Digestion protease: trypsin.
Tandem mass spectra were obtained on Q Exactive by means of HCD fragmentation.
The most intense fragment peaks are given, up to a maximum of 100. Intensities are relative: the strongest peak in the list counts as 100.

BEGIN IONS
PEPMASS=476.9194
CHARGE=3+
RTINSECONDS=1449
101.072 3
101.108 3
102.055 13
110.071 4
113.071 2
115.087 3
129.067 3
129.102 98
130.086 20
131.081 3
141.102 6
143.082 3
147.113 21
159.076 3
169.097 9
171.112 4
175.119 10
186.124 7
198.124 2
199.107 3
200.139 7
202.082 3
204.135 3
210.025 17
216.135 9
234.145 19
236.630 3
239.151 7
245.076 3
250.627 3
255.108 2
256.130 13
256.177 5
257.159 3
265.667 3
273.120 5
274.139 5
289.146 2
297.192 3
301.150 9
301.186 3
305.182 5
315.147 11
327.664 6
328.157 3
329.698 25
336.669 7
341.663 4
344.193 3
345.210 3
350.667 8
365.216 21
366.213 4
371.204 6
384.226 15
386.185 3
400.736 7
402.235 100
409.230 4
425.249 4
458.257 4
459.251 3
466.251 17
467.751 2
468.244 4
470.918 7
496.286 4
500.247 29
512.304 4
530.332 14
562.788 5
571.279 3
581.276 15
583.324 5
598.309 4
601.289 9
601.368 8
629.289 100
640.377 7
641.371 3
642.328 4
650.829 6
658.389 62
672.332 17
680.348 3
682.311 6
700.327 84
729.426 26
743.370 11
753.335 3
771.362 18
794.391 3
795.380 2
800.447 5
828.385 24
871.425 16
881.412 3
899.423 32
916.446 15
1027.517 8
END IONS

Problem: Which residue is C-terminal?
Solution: K, that is, lysine.

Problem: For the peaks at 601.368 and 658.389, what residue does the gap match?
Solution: Gap of 57.021 observed, consistent with residue mass 57.021 for glycine (G).

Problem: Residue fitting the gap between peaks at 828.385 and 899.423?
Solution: The gap is 71.038, which matches alanine (A), residue mass 71.037.

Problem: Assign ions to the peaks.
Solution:
- y1, 147.113
- y2, 234.145
- y3, 305.182
- y4, 402.235
- y5, 530.332
- y5²⁺, 265.667
- y6, 601.368
- y6²⁺, 301.186
- y7, 658.389
- y7²⁺, 329.698
- y8, 729.426
- y8²⁺, 365.216
- y9²⁺, 400.736
- b2, 256.177
- b3, 371.204
- b4, 500.247
- b4²⁺, 250.627
- b5, 629.289
- b5²⁺, 315.147
- b6, 700.327
- b6²⁺, 350.667
- b7, 771.362
- b7²⁺, 386.185
- b8, 828.385
- b9, 899.423
- b10, 1027.517
- b11²⁺, 562.788
- b12²⁺, 598.309
- y1-H2O, 129.102
- y1-NH3, 130.086
- y2-H2O, 216.135
- y4-H2O, 384.226
- y7-H2O, 640.377
- b2-NH3, 239.151
- b6-H2O, 682.311
- b6-H2O²⁺, 341.663
- b9-H2O, 881.412
- a6, 672.332
- a7, 743.370
- a9, 871.425
- p-H2O³⁺, 470.918
- internal-AG-CO, 101.072
- internal-AA-CO, 115.087
- internal-AG, 129.067
- internal-AS-CO, 131.081
- internal-PA-CO, 141.102
- internal-AA, 143.082
- internal-AS, 159.076
- internal-PA, 169.097
- internal-AK, 200.139
- internal-DE, 245.076
- internal-PAS, 256.130
- internal-GAK, 257.159
- internal-AKP, 297.192
- immonium K, 101.108
- immonium E, 102.055

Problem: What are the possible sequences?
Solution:
1. VRDEEAAGAKPASK	99%

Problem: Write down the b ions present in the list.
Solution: b2, b3, b4, b5, b6, b7, b8, b9, b10, b11 and b12.